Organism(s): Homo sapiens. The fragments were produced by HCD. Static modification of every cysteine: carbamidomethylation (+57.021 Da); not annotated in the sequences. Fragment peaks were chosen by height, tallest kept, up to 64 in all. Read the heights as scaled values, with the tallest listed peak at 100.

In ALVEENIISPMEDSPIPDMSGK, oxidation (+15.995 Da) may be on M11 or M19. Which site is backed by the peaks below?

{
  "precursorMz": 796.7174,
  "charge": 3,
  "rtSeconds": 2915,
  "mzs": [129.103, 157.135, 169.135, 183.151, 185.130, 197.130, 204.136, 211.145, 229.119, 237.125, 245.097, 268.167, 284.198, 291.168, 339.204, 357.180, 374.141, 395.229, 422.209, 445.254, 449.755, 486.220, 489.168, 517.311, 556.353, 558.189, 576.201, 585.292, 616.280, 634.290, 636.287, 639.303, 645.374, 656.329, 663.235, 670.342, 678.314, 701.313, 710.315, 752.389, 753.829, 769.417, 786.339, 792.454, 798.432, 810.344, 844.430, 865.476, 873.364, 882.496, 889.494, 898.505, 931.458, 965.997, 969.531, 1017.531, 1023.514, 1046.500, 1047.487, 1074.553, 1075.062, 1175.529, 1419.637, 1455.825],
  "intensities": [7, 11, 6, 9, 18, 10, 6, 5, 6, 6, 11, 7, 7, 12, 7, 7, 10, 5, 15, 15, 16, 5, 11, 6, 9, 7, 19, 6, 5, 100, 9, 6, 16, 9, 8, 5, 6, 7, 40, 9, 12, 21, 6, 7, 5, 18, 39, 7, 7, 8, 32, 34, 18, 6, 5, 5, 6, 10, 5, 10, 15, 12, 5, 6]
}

Assigned site M11: ALVEENIISPM(+15.99)EDSPIPDMSGK. A modification at M11 accounts for y6 at 634.290, y8 at 844.430 and y9 at 931.458, whereas one at M19 does not.

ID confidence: 99%
What each peak is:
y1-18 129.103
a2 157.135
internal-PI-28 183.151
b2 185.130
y2 204.136
internal-PI 211.145
internal-VE 229.119
internal-PM(+15.99) 245.097
b3 284.198
y3 291.168
internal-ENI 357.180
internal-PM(+15.99)E 374.141
b4-18 395.229
y4 422.209
internal-EENI 486.220
internal-PM(+15.99)ED 489.168
internal-PM(+15.99)EDS 576.201
y6-18 616.280
y6 634.290
b6-17 639.303
b6 656.329
y13-64^2 678.314
y13-18^2 701.313
y13^2 710.315
b7-17 752.389
y14^2 753.829
b7 769.417
y8 844.430
b8-17 865.476
b8 882.496
y9 931.458
b9 969.531
y11 1175.529